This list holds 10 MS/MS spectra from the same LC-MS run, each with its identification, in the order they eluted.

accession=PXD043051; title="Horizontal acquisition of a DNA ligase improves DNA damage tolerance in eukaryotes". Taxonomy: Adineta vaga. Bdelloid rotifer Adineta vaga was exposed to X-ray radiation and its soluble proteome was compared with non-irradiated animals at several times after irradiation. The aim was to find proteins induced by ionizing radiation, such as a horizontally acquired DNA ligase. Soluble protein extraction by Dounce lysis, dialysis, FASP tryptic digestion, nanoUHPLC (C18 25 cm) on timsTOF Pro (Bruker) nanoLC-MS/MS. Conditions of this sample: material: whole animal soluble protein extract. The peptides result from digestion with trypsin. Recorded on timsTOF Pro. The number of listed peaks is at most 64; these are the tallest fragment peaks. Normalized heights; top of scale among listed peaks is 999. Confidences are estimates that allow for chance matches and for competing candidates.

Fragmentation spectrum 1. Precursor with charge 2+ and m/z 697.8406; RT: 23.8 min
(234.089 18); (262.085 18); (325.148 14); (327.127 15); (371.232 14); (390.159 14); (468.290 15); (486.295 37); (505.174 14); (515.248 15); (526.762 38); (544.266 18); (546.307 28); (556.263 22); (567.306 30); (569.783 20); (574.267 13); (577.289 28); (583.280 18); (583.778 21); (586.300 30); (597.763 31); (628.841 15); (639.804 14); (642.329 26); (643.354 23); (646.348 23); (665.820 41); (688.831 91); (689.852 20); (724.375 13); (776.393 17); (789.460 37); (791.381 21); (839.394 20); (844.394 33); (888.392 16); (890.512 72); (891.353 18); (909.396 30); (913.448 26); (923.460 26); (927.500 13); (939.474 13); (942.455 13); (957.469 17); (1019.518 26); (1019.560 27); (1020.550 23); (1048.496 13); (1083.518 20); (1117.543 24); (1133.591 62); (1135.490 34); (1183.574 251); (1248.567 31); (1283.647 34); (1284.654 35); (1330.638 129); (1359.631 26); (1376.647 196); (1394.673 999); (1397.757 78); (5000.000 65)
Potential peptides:
1) C(+57.02)TNETFRPELK [99%]
Elemental formula: C59H95N17O20S | Mass error: +0.5 ppm | Matched intensity: 48% | Stretches of unproven order: C1-T2, F6-R7, P8-E9
Peak identities:
y4 486.295
y6 +FR 789.460
y7 +T 890.512
y8 +E 1019.560
y9 +N 1133.591
y9^2 567.306
b2 +C(+57.02)T 262.085
b4 +NE 505.174
b7 +TFR 909.396
b9 +PE 1135.490
b10 +L 1248.567
y3-H2O 371.232
y4-H2O 468.290
a2 234.089
precursor-H2O^2 688.831
precursor 1394.673

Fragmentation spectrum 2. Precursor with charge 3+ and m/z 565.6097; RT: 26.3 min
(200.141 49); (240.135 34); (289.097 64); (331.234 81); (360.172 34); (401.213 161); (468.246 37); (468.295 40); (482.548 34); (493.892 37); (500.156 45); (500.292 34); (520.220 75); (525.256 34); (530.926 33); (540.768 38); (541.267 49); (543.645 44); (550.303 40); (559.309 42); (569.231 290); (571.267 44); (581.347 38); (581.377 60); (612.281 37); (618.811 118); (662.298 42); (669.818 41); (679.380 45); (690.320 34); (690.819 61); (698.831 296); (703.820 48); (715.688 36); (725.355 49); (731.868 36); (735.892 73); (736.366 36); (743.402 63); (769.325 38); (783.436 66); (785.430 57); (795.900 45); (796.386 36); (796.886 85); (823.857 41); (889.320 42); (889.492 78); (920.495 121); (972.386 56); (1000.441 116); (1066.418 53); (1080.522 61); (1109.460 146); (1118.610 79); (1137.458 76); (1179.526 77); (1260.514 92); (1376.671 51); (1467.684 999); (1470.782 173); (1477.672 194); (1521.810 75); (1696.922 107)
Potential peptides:
1) NIAC(+57.02)GVC(+57.02)HSDLHLAK [99%]
Elemental formula: C70H115N23O22S2 | Mass error: +2.6 ppm | Matched intensity: 44% | Stretches of unproven order: N1-I2, G5-V6, S9-D10, A14-K15
Peak identities:
y3 +LAK 331.234
y4 +H 468.295
y5 +L 581.377
y7 +SD 783.436
y8 +H 920.495
y9 +C(+57.02) 1080.522
y9^2 540.768
y11^2 +GV 618.811
y12^2 +C(+57.02) 698.831
y13 +A 1467.684
b13 1477.672
y6-NH3 679.380
y12-NH3^2 690.320
a2 200.141
int(AC(+57.02)G) 289.097
int(C(+57.02)HSD) 500.156
y9^2 13C 541.267

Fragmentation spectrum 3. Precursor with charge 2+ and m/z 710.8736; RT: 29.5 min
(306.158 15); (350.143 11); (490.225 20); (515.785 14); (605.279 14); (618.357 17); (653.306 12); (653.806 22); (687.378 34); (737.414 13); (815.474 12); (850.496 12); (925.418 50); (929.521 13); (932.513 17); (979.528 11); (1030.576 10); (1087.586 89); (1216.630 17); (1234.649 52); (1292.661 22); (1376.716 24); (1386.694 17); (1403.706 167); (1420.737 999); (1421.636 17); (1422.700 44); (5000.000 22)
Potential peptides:
1) WFGTNKENAVVR [90%]
Elemental formula: C64H97N19O18 | Mass error: +4.7 ppm | Matched intensity: 69% | Stretches of unproven order: E7-R12
Peak identities:
y6 687.378
y7 +K 815.474
y8 +N 929.521
y9^2 +T 515.785
y10 +G 1087.586
y11 +F 1234.649
a2 306.158
precursor 1420.737

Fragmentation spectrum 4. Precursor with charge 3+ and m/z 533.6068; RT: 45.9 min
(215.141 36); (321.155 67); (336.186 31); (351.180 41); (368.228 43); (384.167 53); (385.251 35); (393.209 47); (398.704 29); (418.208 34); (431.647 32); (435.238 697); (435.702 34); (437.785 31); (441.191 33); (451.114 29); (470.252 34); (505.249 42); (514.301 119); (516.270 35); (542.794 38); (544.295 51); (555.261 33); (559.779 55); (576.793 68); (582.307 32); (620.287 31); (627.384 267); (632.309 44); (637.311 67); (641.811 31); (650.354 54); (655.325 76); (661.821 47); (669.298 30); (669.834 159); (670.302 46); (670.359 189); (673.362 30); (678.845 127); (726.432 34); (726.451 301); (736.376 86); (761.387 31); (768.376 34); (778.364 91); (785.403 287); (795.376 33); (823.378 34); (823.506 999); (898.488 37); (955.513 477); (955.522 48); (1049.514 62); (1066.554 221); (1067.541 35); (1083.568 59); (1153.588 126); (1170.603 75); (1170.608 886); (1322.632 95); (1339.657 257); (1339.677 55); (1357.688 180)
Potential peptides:
1) EIWSQGINHVPYR [99%]
Elemental formula: C73H107N21O20 | Mass error: -1.0 ppm | Matched intensity: 38% | Stretches of unproven order: E1-I2, H9-V10, P11-R13
Peak identities:
y3 +PYR 435.238
y5^2 +HV 336.186
y6 +N 785.403
y6^2 393.209
y7 +I 898.488
y8 +G 955.513
y9 +Q 1083.568
y10 +S 1170.603
y11^2 +W 678.845
y2-NH3 321.155
y3-NH3 418.208
y6-NH3 768.376
y9-NH3 1066.554
y10-NH3 1153.588
y10-H2O^2 576.793
y11-NH3 1339.657
y11-H2O^2 669.834
a2 215.141
int(NHV) 351.180

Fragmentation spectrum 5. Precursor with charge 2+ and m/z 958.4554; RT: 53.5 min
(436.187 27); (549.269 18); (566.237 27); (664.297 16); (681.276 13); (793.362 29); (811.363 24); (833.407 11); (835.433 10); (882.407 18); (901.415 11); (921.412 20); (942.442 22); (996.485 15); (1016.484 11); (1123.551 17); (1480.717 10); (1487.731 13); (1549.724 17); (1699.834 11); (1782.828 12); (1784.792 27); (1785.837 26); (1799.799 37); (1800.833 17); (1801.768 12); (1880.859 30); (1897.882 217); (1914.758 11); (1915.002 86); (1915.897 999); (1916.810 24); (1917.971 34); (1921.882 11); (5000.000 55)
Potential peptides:
1) ENANHNLQLAFDIC(+57.02)EK [90%]
Elemental formula: C81H126N24O28S | Mass error: +3.6 ppm | Matched intensity: 63% | Stretches of unproven order: E1-N4, N6-L7, C14-K16
Peak identities:
y3 +C(+57.02)EK 436.187
y4 +I 549.269
y5 +D 664.297
y6 +F 811.363
y7 +A 882.407
y9 +QL 1123.551
y12 +HNL 1487.731
b5 566.237
b7 +NL 793.362
b8 +Q 921.412
b13 1480.717
b9-H2O 1016.484
precursor 1915.897

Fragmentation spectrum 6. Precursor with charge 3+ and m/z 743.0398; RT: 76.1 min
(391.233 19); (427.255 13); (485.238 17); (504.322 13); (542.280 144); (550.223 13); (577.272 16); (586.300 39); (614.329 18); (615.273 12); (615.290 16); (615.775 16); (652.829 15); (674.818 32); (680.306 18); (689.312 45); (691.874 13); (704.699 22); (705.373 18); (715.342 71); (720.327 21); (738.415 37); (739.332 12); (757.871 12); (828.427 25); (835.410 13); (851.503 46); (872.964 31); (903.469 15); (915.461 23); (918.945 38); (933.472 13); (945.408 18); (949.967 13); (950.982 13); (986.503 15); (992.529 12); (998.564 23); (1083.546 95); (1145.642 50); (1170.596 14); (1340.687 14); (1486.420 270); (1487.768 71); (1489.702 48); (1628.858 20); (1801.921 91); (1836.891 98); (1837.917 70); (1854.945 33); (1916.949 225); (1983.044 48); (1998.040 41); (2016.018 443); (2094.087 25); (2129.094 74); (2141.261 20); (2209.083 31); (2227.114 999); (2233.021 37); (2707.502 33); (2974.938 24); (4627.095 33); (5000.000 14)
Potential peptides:
1) DEKKEEDAFHFIAYIPFK [90%]
Elemental formula: C106H151N23O30 | Mass error: -1.0 ppm | Matched intensity: 41% | Stretches of unproven order: K4-A8, F9-H10, A13-Y14, P16-K18
Peak identities:
y3 +PFK 391.233
y4 +I 504.322
y6 +AY 738.415
y7 +I 851.503
y8 +F 998.564
y15 1854.945
y16 +K 1983.044
y17^3 +E 704.699
b8 945.408
b10^2 +FH 615.273
b12 +FI 1489.702
b15 +AYI 1836.891
b15^2 918.945
y15-NH3 1837.917
y17-H2O 2094.087
b11-NH3^2 680.306
precursor 2227.114
b10^2 13C 615.775
Looks chimeric with: VIVDGPGIHSGIPASLETYFR (3+, m/z 743.39): b4 427.255, y4 586.300, y5 715.342, y6 828.427, y7 915.461, y9 1083.546, y12 1340.687, y17 1801.921, y18 1916.949, y19 2016.018, y20 2129.094

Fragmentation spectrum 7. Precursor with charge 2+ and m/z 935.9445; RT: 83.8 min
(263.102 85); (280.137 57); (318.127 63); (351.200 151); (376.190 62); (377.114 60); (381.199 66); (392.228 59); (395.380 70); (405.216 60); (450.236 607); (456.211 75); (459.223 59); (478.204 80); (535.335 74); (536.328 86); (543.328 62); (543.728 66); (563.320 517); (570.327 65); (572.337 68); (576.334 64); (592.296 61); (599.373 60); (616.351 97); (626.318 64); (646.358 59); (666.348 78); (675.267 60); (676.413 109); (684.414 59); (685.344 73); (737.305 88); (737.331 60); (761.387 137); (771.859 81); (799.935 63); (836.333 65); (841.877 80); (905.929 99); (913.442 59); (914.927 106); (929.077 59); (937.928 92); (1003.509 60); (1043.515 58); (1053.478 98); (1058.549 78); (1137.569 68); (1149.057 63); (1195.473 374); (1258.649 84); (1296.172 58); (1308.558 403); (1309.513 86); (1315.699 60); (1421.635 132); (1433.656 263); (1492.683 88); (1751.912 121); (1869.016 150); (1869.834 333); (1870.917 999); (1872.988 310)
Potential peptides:
1) (-17.03)-QPAVAIIDDDLC(+57.02)VNC(+57.02)GK [90%]
Elemental formula: C78H127N21O28S2 | Mass error: +7.7 ppm | Matched intensity: 30% | Protein match: Dihydropyrimidine dehydrogenase [NADP(+)] (B2ZF83) | Stretches of unproven order: Q1-V4, D8-L11, C12-V13, N14-K17
Peak identities:
y4 478.204
y6 +C(+57.02)V 737.305
y10 1195.473
y11 +I 1308.558
y12 +I 1421.635
y13 +A 1492.683
b5 450.236
b6 +I 563.320
b7 +I 676.413
b3-NH3 263.102

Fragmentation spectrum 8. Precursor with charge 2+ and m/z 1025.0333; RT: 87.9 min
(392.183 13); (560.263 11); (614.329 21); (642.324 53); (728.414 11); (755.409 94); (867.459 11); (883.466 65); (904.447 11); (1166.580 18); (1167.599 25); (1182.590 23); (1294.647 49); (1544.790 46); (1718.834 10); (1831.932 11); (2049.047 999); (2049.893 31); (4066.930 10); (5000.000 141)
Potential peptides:
1) YDLLHIGAPMAPYEFLAK [90%]
Elemental formula: C98H145N21O25S | Mass error: +3.9 ppm | Matched intensity: 85% | Stretches of unproven order: Y1-L3, G7-A8, P9-A11, P12-F15, L16-K18
Peak identities:
y7 867.459
y10 +PMA 1166.580
y12 +GA 1294.647
y14 +HI 1544.790
b3 +YDL 392.183
b5 +LH 642.324
b6 +I 755.409
b8 +GA 883.466
b11 +PMA 1182.590
b15 1718.834
a5 614.329
precursor 2049.047

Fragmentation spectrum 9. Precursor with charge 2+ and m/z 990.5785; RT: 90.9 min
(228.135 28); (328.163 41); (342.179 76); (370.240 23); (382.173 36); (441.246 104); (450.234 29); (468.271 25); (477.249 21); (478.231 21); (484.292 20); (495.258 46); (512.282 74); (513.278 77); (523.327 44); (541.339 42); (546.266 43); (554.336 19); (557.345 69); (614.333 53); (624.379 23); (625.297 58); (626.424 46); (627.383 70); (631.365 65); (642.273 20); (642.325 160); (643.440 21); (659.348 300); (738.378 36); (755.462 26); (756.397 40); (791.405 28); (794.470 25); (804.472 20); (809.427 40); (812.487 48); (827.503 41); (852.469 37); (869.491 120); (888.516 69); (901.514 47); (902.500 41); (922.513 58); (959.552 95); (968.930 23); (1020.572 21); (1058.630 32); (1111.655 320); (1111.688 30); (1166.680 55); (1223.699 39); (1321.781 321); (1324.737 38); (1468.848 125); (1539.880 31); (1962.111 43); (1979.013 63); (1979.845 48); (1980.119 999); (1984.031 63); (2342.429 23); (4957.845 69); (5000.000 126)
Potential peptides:
1) LNNVAFPIPLGSDQILLR [90%]
Elemental formula: C91H150N24O25 | Mass error: +11.1 ppm | Matched intensity: 60% | Stretches of unproven order: L1-N2, P9-L10, G11-S12, D13-R18
Peak identities:
y8 901.514
y10 +PL 1111.655
y12 +PI 1321.781
y13 +F 1468.848
y14 +A 1539.880
b2 +LN 228.135
b3 +N 342.179
b4 +V 441.246
b5 +A 512.282
b6 +F 659.348
b7 +P 756.397
b8 +I 869.491
b12 1223.699
b5-NH3 495.258
b6-NH3 642.325
b8-NH3 852.469
a5 484.292
precursor 1980.119
int(NNV) 328.163

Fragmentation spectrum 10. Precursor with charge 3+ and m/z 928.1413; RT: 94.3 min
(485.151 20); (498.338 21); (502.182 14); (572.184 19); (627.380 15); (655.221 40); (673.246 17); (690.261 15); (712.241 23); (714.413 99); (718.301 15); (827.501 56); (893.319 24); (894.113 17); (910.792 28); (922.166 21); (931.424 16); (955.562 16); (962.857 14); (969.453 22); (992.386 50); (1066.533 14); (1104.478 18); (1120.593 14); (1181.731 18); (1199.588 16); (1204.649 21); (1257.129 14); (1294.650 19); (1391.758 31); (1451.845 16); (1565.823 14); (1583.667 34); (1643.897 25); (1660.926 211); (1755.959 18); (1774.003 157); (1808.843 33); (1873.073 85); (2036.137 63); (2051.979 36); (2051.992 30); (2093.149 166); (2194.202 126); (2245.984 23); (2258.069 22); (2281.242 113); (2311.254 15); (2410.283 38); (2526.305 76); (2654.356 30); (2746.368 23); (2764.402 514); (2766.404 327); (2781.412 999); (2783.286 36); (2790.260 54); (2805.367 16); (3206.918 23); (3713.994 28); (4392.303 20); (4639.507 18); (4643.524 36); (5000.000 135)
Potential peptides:
1) EQDESTGYVLPNHMLLQISEILPR [90%]
2) QEDESTGYVLPNHMLLQISEILPR [5%]
Elemental formula: C122H196N32O40S | Mass error: +0.5 ppm | Matched intensity: 34% | Stretches of unproven order: E1-D3, P11-M14, L22-R24
Peak identities under the best match:
y4 498.338
y5 +E 627.380
y6 +S 714.413
y7 +I 827.501
y8 +Q 955.562
y10 +LL 1181.731
y14 1660.926
y15 +L 1774.003
y16 +V 1873.073
y17 +Y 2036.137
y18 +G 2093.149
y19 +T 2194.202
y20 +S 2281.242
y21 +E 2410.283
b4 502.182
b6 +ST 690.261
b21^2 1199.588
y14-NH3 1643.897
b4-NH3 485.151
b5-NH3 572.184
b8-NH3 893.319
b9-NH3 992.386
b10-H2O 1104.478
b14-H2O 1583.667
b17-H2O^2 969.453
b18-NH3 2051.979